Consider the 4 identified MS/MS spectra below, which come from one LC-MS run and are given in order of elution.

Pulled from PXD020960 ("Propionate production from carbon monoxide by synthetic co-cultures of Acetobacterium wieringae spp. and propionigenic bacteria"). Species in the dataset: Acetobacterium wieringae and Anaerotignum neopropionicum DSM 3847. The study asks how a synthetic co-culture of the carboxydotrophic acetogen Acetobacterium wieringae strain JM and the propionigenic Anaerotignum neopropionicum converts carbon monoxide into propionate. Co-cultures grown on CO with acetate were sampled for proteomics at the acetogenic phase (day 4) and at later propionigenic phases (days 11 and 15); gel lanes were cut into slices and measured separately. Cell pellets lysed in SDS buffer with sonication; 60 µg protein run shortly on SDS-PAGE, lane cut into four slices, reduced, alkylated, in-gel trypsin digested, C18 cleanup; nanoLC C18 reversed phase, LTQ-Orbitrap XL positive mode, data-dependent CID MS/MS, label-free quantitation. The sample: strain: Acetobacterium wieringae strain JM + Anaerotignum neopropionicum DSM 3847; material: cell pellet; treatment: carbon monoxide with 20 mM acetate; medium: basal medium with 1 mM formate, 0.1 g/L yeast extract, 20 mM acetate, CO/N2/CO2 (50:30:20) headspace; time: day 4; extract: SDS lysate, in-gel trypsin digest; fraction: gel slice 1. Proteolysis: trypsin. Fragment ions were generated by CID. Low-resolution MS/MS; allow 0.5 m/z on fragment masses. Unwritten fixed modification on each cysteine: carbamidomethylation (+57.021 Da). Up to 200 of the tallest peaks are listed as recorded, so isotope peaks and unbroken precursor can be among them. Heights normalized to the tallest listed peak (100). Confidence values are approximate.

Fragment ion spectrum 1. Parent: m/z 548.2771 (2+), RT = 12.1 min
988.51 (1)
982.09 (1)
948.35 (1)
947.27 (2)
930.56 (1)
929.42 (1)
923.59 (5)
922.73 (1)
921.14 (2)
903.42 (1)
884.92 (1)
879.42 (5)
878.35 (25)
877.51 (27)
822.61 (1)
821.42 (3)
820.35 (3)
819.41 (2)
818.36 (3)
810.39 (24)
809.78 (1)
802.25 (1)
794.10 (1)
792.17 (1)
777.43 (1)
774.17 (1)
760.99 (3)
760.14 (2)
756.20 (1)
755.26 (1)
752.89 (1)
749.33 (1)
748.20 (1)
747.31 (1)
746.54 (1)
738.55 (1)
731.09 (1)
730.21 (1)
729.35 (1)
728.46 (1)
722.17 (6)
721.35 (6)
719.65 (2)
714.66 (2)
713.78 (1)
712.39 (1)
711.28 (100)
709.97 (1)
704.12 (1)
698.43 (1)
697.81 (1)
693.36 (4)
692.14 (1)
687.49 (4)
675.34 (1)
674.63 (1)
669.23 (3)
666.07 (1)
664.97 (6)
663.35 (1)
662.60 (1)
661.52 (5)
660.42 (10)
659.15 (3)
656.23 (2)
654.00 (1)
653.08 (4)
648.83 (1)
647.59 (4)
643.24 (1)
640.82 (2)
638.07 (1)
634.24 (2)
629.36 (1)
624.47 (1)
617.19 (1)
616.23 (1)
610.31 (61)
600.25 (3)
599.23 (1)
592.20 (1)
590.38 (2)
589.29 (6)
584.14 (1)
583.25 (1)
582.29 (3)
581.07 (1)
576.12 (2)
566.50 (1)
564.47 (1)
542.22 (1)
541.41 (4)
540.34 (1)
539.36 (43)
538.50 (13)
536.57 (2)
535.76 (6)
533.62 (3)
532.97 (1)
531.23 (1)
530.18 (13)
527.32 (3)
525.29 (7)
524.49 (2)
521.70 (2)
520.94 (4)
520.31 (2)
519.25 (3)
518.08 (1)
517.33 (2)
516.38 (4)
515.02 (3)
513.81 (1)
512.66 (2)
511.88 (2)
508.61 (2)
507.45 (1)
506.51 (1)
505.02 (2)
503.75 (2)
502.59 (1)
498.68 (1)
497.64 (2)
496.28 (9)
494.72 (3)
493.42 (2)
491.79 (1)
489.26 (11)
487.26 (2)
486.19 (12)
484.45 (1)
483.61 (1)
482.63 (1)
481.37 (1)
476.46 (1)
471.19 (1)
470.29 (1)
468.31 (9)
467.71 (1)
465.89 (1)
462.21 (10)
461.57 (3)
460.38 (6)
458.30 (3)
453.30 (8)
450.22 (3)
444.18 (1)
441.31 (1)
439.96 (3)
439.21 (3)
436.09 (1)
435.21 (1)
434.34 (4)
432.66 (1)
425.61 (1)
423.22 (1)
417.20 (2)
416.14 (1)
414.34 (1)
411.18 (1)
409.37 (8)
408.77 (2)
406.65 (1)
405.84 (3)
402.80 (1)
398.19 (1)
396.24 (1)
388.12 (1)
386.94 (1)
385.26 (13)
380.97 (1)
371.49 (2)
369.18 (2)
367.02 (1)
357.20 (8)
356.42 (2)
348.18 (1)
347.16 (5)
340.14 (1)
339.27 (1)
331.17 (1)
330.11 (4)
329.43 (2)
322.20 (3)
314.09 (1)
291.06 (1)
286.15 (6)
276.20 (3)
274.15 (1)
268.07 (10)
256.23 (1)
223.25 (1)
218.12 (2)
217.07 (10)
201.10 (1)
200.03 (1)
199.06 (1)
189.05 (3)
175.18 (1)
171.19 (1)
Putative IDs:
1. ATLVTGGSSM(ox)R, probability 99%
Modifications: oxidation on M10
Molecular formula: C43H78N14O17S
Bonds covered: 7 of 10
Order not shown by the fragments: A1-T2, M10-R11
Fragment assignments: {"322.20": "y2", "409.37": "y3", "496.28": "y4", "610.31": "y6", "711.28": "y7", "810.39": "y8", "462.21": "y9++", "286.15": "b3", "385.26": "b4", "486.19": "b5", "600.25": "b7", "687.49": "b8", "693.36": "y7-H2O", "468.31": "b5-H2O", "525.29": "b6-H2O", "582.29": "b7-H2O", "357.20": "a4", "458.30": "a5", "268.07": "b3-H2O or y5-H2O++", "539.36": "prec-H2O++", "487.26": "b5 isotope", "583.25": "b7-H2O isotope", "712.39": "y7 isotope"}

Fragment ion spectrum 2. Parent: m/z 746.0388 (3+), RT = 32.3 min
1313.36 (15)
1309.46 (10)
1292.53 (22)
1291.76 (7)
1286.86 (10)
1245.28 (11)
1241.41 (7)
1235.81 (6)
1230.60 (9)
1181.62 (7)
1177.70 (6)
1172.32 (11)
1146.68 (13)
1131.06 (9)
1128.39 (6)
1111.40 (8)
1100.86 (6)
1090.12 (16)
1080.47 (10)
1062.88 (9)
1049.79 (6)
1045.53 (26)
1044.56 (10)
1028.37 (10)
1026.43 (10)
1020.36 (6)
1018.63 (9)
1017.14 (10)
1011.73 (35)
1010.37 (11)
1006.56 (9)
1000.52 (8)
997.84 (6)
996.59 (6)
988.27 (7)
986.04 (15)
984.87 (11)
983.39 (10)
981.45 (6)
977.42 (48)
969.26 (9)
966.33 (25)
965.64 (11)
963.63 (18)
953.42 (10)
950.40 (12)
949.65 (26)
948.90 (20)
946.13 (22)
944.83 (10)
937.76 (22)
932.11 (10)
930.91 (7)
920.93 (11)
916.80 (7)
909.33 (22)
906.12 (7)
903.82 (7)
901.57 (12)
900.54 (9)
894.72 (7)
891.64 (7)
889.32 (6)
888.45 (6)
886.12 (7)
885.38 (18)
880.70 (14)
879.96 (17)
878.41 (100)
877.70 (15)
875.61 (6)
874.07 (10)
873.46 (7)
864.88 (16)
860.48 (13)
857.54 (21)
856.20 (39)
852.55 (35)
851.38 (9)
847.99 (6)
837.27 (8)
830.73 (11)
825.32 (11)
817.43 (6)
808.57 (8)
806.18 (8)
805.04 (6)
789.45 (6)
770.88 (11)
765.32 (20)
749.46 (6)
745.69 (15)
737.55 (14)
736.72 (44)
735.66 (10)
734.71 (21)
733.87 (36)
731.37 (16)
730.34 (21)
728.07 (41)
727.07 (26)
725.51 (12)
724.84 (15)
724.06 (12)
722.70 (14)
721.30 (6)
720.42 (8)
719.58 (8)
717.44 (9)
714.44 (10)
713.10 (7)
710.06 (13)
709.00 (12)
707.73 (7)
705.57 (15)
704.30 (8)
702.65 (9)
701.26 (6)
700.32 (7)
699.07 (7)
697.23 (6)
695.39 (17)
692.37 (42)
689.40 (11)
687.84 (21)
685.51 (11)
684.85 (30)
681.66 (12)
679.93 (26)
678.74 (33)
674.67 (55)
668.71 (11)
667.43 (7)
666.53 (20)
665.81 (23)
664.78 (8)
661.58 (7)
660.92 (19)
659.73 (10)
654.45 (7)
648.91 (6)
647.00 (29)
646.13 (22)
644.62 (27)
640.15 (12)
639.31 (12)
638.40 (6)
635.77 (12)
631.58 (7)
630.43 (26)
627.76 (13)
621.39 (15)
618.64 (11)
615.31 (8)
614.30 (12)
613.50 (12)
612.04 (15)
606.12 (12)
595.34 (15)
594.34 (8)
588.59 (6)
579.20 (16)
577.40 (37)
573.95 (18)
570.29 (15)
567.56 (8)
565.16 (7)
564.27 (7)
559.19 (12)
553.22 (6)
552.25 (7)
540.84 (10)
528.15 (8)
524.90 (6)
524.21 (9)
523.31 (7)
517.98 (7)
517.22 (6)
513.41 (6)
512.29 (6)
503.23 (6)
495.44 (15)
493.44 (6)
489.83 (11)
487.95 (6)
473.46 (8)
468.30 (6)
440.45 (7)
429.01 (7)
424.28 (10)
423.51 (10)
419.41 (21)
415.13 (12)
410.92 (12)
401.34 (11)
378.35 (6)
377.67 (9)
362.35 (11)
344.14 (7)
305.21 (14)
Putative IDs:
1. EKDPALSEIYIVEGDSAGGSAK, probability 99%
Modifications: none
Molecular formula: C96H154N24O37
Bonds covered: 12 of 21
Order not shown by the fragments: E1-L6, S7-I9, S20-K22
Fragment assignments: {"305.21": "y3", "362.35": "y4", "419.41": "y5", "577.40": "y7", "692.37": "y8", "749.46": "y9", "878.41": "y10", "977.42": "y11", "654.45": "b6", "983.39": "b9", "1146.68": "b10", "630.43": "b11++", "830.73": "b15++", "874.07": "b16++", "523.31": "b5-H2O", "852.55": "b8-H2O"}

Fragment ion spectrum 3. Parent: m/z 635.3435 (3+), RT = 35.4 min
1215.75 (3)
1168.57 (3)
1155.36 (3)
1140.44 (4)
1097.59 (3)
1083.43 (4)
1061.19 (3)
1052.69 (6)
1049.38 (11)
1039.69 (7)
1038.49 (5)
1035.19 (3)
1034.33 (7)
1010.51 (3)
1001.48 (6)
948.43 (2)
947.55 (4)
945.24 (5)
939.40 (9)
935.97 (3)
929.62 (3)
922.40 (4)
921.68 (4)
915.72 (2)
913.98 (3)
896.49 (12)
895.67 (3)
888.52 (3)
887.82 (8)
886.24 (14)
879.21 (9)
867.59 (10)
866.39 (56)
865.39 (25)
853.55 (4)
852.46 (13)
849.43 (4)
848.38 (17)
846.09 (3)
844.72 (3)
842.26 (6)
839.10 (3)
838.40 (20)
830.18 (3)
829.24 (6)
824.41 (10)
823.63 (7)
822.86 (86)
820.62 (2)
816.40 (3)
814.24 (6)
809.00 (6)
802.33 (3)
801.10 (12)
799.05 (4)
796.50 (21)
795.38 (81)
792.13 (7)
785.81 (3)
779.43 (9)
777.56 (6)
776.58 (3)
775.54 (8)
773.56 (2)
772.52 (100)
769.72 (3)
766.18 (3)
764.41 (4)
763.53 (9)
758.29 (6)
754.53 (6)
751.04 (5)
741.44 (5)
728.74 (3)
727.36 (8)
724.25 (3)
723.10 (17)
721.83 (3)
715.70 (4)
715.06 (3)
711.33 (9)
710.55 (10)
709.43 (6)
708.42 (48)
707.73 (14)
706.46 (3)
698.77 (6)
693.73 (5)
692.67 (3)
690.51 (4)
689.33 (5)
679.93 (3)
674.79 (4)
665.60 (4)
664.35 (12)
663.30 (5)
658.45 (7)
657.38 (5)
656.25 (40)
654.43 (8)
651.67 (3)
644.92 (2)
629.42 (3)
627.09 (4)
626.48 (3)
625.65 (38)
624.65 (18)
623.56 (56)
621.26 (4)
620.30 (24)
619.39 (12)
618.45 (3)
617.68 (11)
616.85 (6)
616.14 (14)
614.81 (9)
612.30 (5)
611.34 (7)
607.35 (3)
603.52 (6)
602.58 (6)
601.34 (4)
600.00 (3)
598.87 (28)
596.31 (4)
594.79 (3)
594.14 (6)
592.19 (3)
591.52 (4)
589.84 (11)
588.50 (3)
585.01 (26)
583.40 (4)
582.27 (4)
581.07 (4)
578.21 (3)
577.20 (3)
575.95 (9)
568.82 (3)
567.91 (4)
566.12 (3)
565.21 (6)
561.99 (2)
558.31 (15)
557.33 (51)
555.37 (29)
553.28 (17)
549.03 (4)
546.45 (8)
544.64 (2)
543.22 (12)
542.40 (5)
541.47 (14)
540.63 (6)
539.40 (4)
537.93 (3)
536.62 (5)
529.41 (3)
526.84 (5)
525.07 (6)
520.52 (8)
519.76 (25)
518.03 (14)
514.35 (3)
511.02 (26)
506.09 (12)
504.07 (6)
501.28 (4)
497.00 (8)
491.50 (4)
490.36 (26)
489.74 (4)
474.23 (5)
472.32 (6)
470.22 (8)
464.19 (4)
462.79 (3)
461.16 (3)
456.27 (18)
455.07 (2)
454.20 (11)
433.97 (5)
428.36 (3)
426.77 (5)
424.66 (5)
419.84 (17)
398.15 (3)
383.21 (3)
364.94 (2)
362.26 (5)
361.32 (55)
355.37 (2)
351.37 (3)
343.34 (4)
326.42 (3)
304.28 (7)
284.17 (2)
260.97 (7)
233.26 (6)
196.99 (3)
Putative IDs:
1. VTKIDVPVSVASAFEGER, probability 99%
Modifications: none
Molecular formula: C84H138N22O28
Bonds covered: 10 of 17
Order not shown by the fragments: V1-D5, P7-S9, A13-F14
Fragment assignments: {"361.32": "y3", "490.36": "y4", "708.42": "y6", "795.38": "y7", "866.39": "y8", "557.33": "b5", "656.25": "b6", "939.40": "b9", "470.22": "b9++", "519.76": "b10++", "555.37": "b11++", "598.87": "b12++", "772.52": "b15++", "801.10": "b16++", "865.39": "b17++", "619.39": "y5-H2O", "620.30": "y5-NH3", "848.38": "y8-H2O", "511.02": "b10-H2O++", "589.84": "b12-H2O++", "625.65": "b13-H2O++", "763.53": "b15-H2O++", "852.46": "b8 or y16++", "362.26": "y3 isotope", "491.50": "y4 isotope", "558.31": "b5 isotope", "621.26": "y5-NH3 isotope", "657.38": "b6 isotope", "709.43": "y6 isotope", "796.50": "y7 isotope"}

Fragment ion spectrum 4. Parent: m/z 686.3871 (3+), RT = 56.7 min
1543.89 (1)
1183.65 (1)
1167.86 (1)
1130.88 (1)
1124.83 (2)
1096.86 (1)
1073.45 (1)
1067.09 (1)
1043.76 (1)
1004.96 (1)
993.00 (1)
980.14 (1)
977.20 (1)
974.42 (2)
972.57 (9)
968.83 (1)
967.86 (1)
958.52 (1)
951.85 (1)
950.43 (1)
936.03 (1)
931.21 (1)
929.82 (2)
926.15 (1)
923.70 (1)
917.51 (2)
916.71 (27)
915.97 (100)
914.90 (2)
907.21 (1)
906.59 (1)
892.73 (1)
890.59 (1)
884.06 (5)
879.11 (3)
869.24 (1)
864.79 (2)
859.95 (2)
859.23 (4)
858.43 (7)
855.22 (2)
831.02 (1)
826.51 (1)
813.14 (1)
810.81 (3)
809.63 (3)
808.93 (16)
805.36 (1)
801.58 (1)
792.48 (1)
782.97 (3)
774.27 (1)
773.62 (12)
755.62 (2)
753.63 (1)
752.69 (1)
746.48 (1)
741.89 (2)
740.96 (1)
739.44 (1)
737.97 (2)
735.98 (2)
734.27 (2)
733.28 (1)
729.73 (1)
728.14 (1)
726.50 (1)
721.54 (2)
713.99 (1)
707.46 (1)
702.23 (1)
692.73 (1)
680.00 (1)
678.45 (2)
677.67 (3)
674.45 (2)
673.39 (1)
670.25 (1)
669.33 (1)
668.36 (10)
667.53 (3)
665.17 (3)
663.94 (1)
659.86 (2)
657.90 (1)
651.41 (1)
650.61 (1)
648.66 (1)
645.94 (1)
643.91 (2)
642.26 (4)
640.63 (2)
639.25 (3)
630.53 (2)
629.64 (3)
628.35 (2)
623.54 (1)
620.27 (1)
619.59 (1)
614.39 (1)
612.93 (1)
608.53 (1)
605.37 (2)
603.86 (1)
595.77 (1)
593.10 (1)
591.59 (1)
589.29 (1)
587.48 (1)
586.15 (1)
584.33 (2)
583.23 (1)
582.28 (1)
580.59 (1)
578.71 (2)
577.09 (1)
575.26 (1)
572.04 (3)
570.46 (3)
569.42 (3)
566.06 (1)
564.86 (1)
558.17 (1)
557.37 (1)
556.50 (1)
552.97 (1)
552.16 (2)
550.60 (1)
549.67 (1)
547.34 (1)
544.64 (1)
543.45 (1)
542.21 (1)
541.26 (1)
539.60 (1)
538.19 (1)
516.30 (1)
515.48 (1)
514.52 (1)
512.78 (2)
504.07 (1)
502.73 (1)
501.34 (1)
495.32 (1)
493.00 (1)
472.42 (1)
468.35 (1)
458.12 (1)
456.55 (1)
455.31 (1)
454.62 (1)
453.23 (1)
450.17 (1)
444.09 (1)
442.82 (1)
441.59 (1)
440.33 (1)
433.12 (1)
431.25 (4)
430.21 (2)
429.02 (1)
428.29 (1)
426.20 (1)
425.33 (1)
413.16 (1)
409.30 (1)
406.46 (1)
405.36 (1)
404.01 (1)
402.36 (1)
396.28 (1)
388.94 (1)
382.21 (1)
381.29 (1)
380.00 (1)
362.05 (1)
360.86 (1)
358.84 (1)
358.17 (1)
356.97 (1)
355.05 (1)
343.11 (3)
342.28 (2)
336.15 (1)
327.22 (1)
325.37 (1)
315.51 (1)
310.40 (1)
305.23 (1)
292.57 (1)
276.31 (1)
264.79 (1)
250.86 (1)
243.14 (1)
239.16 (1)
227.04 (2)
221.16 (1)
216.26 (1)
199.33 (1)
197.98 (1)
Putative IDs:
1. ILDVADEIIAM(ox)VDGAIVKR, probability 90%
Modifications: oxidation on M11
Molecular formula: C90H157N23O29S
Bonds covered: 5 of 18
Order not shown by the fragments: D6-R19
Fragment assignments: {"773.62": "y14++", "808.93": "y15++", "858.43": "y16++", "915.97": "y17++", "972.57": "y18++", "342.28": "b3", "569.42": "y5-NH3"}